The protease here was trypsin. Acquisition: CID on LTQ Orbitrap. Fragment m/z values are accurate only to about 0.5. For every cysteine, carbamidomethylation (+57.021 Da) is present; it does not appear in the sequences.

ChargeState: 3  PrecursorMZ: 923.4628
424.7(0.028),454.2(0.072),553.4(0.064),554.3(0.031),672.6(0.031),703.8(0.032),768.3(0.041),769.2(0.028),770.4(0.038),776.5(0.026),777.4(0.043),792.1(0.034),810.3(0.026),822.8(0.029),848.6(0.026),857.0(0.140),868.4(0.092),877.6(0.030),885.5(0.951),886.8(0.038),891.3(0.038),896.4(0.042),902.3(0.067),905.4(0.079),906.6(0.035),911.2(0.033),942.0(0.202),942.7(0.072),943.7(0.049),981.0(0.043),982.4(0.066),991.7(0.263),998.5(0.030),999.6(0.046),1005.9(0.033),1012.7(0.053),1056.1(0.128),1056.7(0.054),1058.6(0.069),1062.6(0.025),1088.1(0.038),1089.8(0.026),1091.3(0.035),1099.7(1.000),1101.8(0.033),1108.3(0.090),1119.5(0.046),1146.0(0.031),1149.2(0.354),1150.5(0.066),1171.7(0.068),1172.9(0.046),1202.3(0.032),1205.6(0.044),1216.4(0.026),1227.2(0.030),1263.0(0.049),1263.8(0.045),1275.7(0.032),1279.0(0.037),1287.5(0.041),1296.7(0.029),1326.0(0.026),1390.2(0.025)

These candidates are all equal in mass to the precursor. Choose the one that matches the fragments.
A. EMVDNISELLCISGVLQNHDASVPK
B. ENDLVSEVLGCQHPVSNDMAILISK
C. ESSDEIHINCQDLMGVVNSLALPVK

ENDLVSEVLGCQHPVSNDMAILISK, candidate B.

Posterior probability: 99%
Peak assignments: b5-H2O at 553.4, b7-NH3 at 770.4, y15 2+ at 857.0, b8-H2O at 868.4, y16 2+ at 885.5, y17 2+ at 942.0, y18 2+ at 991.7, b9 at 999.6, y19 2+ at 1056.1, y20 2+ at 1099.7, y21 2+ at 1149.2